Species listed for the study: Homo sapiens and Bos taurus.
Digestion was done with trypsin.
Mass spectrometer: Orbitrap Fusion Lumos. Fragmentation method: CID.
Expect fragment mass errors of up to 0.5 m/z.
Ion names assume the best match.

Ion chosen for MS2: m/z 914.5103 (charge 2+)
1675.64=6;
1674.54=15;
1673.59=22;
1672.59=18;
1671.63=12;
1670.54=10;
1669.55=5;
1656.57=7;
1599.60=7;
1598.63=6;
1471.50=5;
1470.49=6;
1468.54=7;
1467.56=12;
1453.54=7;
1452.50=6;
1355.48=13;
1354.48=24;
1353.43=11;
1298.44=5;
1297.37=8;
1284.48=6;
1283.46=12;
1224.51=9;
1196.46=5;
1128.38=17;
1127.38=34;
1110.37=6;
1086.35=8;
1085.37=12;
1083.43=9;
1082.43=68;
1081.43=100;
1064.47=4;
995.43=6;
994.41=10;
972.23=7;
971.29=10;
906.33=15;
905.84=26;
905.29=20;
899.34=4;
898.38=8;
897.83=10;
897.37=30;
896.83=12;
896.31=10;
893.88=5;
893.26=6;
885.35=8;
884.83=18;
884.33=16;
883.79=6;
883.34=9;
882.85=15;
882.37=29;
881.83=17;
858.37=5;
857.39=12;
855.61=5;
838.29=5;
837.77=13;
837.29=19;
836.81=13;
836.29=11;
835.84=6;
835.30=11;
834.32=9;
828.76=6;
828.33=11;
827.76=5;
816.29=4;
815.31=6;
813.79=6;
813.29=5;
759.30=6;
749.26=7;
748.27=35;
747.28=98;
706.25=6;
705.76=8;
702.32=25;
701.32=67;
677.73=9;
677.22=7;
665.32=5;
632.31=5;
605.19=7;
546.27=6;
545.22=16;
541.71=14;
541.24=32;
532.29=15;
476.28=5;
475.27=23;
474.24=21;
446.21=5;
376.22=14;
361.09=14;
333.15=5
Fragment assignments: a1 = 333.15; b1 = 361.09; y1 = 376.22; a2 = 446.21; b2 = 474.24; y2 = 475.27; y2 iso1 = 476.28; y7 2+ = 541.24; b3 = 545.22; b3 iso1 = 546.27; b4 = 632.31; y10 2+ or b10 2+ = 677.73; y4 = 701.32; y4 iso1 = 702.32; b5 = 747.28; b5 iso1 = 748.27; b6 = 834.32; y5 = 857.39; y5 iso1 = 858.37; precursor-H2O 2+ = 905.29; b7 = 971.29; b7 iso1 = 972.23; y6 = 994.41; y6 iso1 = 995.43; y7-NH3 = 1064.47; y7 = 1081.43; y7 iso1 = 1082.43; b8-NH3 = 1110.37; b8 = 1127.38; b8 iso1 = 1128.38; b9 = 1224.51; y9 = 1283.46; y9 iso1 = 1284.48; b10 = 1353.43; y10 = 1354.48; y10 iso1 = 1355.48; b11 = 1452.50; y11 = 1467.56; y11 iso1 = 1468.54
Candidates:
- [+229.1629]-MIASDSHRPEVK[+229.1629] | near certain
Mass error: -1.0 ppm; Bond coverage: 11 of 11; Precursor neutral mass: 1827.006 Da; Residues whose order the peaks leave open: none